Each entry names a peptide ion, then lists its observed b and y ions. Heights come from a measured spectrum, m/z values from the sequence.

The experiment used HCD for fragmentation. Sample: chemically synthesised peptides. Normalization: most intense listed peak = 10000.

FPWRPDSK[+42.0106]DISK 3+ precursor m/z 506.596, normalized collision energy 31
147.113 [1685] (y1)
234.145 [1798] (y2)
245.128 [337] (b2)
347.229 [1011] (y3)
462.256 [449] (y4)
544.291 [1011] (y9^2)
586.280 [337] (b9^2)
632.361 [225] (y5)
637.330 [9885] (y10^2)
685.857 [10000] (y11^2)
719.393 [674] (y6)
931.473 [674] (y8)
1171.553 [225] (b9)

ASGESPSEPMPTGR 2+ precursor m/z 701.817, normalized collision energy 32
159.076 [800] (b2)
175.119 [300] (y1)
216.098 [200] (b3)
232.140 [300] (y2)
333.188 [200] (y3)
345.140 [600] (b4)
430.241 [3101] (y4)
432.173 [700] (b5)
486.234 [2500] (y9^2)
529.225 [100] (b6)
529.750 [800] (y10^2)
561.281 [400] (y5)
658.334 [9702] (y6)
745.300 [400] (b8)
787.377 [1100] (y7)
874.409 [1899] (y8)
971.461 [10000] (y9)
973.393 [200] (b10)
1058.494 [3301] (y10)
1187.536 [200] (y11)
1244.558 [500] (y12)

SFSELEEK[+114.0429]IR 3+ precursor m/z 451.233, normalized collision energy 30
175.119 [2700] (y1)
235.108 [4099] (b2)
288.203 [3601] (y2)
322.140 [600] (b3)
451.182 [500] (b4)
451.259 [2800] (y6^2)
530.341 [4600] (y3)
559.296 [1300] (y8^2)
659.383 [9302] (y4)
788.426 [10000] (y5)
901.510 [6401] (y6)
1030.553 [400] (y7)

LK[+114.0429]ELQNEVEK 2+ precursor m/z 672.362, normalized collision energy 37
147.113 [4800] (y1)
276.155 [3799] (y2)
356.229 [1801] (b2)
375.224 [2700] (y3)
485.272 [2700] (b3)
504.266 [2300] (y4)
615.820 [700] (y9^2)
618.309 [3799] (y5)
746.368 [2500] (y6)
859.452 [5601] (y7)
969.500 [900] (b7)
988.495 [10000] (y8)
1230.632 [700] (y9)

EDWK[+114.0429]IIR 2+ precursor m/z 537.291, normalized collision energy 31
175.119 [5801] (y1)
245.077 [900] (b2)
288.203 [6201] (y2)
322.216 [500] (y4^2)
401.287 [10000] (y3)
415.256 [4099] (y5^2)
472.769 [400] (y6^2)
643.425 [7002] (y4)
786.378 [200] (b5)
829.504 [3501] (y5)
944.531 [900] (y6)

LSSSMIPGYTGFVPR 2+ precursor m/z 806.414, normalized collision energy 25
201.123 [100] (b2)
272.172 [300] (y2)
497.261 [400] (y9^2)
506.228 [1400] (b5)
553.803 [200] (y10^2)
575.330 [100] (y5)
619.312 [800] (b6)
676.378 [200] (y6)
896.462 [200] (y8)
993.515 [10000] (y9)
1106.599 [800] (y10)
1237.640 [200] (y11)
1324.672 [100] (y12)

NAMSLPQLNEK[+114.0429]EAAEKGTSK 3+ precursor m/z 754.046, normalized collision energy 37
147.113 [1300] (y1)
186.087 [6699] (b2)
234.145 [1400] (y2)
317.128 [3701] (b3)
335.193 [1000] (y3)
392.214 [4399] (y4)
404.160 [1400] (b4)
520.309 [2500] (y5)
649.352 [1000] (y6)
703.350 [800] (y12^2)
720.389 [1899] (y7)
759.892 [1200] (y13^2)
791.426 [2400] (y8)
855.439 [1500] (b8)
872.447 [10000] (y15^2)
920.468 [3999] (y9)
1162.606 [1600] (y10)
1291.649 [1500] (y11)
1405.692 [2700] (y12)
1518.776 [1500] (y13)

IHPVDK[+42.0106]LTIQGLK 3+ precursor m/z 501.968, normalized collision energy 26
147.113 [900] (y1)
251.150 [3799] (b2)
260.197 [300] (y2)
317.218 [1300] (y3)
330.208 [700] (y6^2)
366.706 [2700] (b6^2)
423.248 [100] (b7^2)
445.277 [2100] (y4)
447.271 [200] (b4)
471.803 [300] (y8^2)
473.771 [600] (b8^2)
558.361 [3000] (y5)
562.298 [400] (b5)
627.377 [2300] (y11^2)
659.409 [10000] (y6)
695.906 [2500] (y12^2)
732.404 [5801] (b6)
772.493 [1700] (y7)
845.488 [1000] (b7)
946.536 [300] (b8)
1057.625 [400] (y9)

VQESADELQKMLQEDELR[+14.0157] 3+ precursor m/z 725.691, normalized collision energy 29
189.135 [300] (y1)
228.134 [3899] (b2)
302.219 [600] (y2)
357.177 [700] (b3)
431.261 [600] (y3)
444.209 [200] (b4)
546.288 [600] (y4)
588.308 [500] (y9^2)
652.337 [400] (y10^2)
675.331 [1000] (y5)
708.879 [600] (y11^2)
773.401 [1000] (y12^2)
803.389 [1700] (y6)
830.914 [1300] (y13^2)
866.433 [1300] (y14^2)
909.949 [3799] (y15^2)
916.473 [1300] (y7)
974.470 [10000] (y16^2)
1000.458 [200] (b9)
1038.499 [500] (y17^2)
1047.514 [1300] (y8)
1175.609 [800] (y9)
1303.667 [400] (y10)
1416.752 [100] (y11)

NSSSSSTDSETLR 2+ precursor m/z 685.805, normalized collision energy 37
175.119 [3601] (y1)
202.082 [8501] (b2)
288.203 [1000] (y2)
289.114 [800] (b3)
389.251 [2700] (y3)
518.293 [1100] (y4)
605.325 [10000] (y5)
720.352 [4399] (y6)
821.400 [5200] (y7)
908.432 [6899] (y8)
995.464 [6899] (y9)
1082.496 [6802] (y10)
1169.528 [5200] (y11)
1256.560 [400] (y12)

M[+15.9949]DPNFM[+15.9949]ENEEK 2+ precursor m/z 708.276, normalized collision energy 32
147.113 [1899] (y1)
263.070 [8301] (b2)
276.155 [2000] (y2)
360.122 [600] (b3)
405.198 [700] (y3)
471.697 [100] (y7^2)
474.165 [500] (b4)
519.241 [2200] (y4)
528.719 [100] (y8^2)
577.245 [10000] (y9^2)
621.234 [800] (b5)
634.759 [200] (y10^2)
648.284 [2400] (y5)
768.269 [200] (b6)
795.319 [2600] (y6)
942.387 [3201] (y7)
1056.430 [2500] (y8)
1153.483 [5698] (y9)
1268.510 [400] (y10)

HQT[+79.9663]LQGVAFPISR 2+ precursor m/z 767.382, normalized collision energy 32
175.119 [1200] (y1)
262.151 [400] (y2)
266.125 [10000] (b2)
375.235 [400] (y3)
447.139 [1200] (b3)
472.288 [3701] (y4)
560.223 [300] (b4)
619.356 [2100] (y5)
688.281 [1100] (b5)
690.393 [3201] (y6)
745.303 [300] (b6)
789.462 [1000] (y7)
844.371 [800] (b7)
846.483 [7002] (y8)
915.408 [900] (b8)
974.542 [5698] (y9)
1062.477 [900] (b9)
1087.626 [6099] (y10)
1268.640 [500] (y11)

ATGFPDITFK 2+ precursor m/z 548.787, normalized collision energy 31
147.113 [400] (y1)
173.092 [3000] (b2)
230.114 [700] (b3)
294.181 [700] (y2)
360.700 [2400] (y6^2)
377.182 [300] (b4)
395.229 [1600] (y3)
434.234 [500] (y7^2)
508.313 [1400] (y4)
623.340 [500] (y5)
720.393 [10000] (y6)
867.461 [700] (y7)
924.483 [3799] (y8)
1025.530 [200] (y9)

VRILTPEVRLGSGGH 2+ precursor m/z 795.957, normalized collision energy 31
156.077 [9902] (y1)
213.098 [2300] (y2)
256.177 [4900] (b2)
270.120 [1200] (y3)
414.173 [1700] (y5)
482.345 [1300] (b4)
527.257 [1600] (y6)
555.289 [1200] (y11^2)
718.423 [4099] (b14^2)
782.427 [9502] (y8)
809.488 [10000] (b7)
1008.522 [7300] (y10)
1109.570 [3501] (y11)
1222.654 [3201] (y12)
1335.738 [3601] (y13)